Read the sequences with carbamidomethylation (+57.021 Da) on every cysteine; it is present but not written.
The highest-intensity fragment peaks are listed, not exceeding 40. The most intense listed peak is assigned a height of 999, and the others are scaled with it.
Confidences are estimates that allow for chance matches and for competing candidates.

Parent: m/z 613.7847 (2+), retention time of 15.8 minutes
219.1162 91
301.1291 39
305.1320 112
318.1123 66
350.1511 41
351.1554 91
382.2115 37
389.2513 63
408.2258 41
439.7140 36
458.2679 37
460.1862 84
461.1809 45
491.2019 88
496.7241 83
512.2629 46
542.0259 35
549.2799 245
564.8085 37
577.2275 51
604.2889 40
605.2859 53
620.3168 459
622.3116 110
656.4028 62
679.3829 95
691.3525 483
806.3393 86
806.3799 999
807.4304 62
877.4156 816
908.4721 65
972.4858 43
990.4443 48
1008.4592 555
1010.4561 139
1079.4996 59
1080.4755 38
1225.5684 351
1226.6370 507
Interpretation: FAMADAACTLR - high, 99%
Formula: C51H83N15O16S2
Error: -2.9 ppm
Share of listed intensity explained: 60%
Backbone bonds with an ion: 8 of 10
From protein: UBA/THIF-type NAD/FAD binding protein (Amuc_0522, B2UNZ0)
Measured neutral mass: 1225.555 Da
Order taken from the database: T9-R11
Fragment ions:
219.1162 91 ?
301.1291 39 ?
305.1320 112 ?
318.1123 66 internal-MAD
350.1511 41 b3
351.1554 91 ?
382.2115 37 ?
389.2513 63 y3
408.2258 41 ?
439.7140 36 ?
458.2679 37 ?
460.1862 84 ?
461.1809 45 ?
491.2019 88 ?
496.7241 83 ?
512.2629 46 ?
542.0259 35 ?
549.2799 245 y4
564.8085 37 ?
577.2275 51 ?
604.2889 40 ?
605.2859 53 ?
620.3168 459 y5
622.3116 110 ?
656.4028 62 ?
679.3829 95 ?
691.3525 483 y6
806.3393 86 ?
806.3799 999 y7
807.4304 62 ?
877.4156 816 y8
908.4721 65 ?
972.4858 43 ?
990.4443 48 y9-H2O
1008.4592 555 y9
1010.4561 139 ?
1079.4996 59 y10
1080.4755 38 ?
1225.5684 351 ?
1226.6370 507 ?

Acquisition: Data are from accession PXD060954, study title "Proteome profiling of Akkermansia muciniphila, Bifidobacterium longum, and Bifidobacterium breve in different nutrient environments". The sample was sourced from Akkermansia muciniphila ATCC BAA-835. Cell pellets lysed in 8 M urea, reduced, FASP alkylation and trypsin digestion, C18 ZipTip desalting; nanoElute C18 (25 cm Aurora) separation on a timsTOF Pro in positive DDA-PASEF mode; spectral counting (NSAF) quantification. The sample: strain: ATCC BAA-835; treatment: monoculture; medium: BHI base medium; material: cell pellet; time: 24 h. Proteins were cut into peptides with trypsin. Instrument: timsTOF Pro.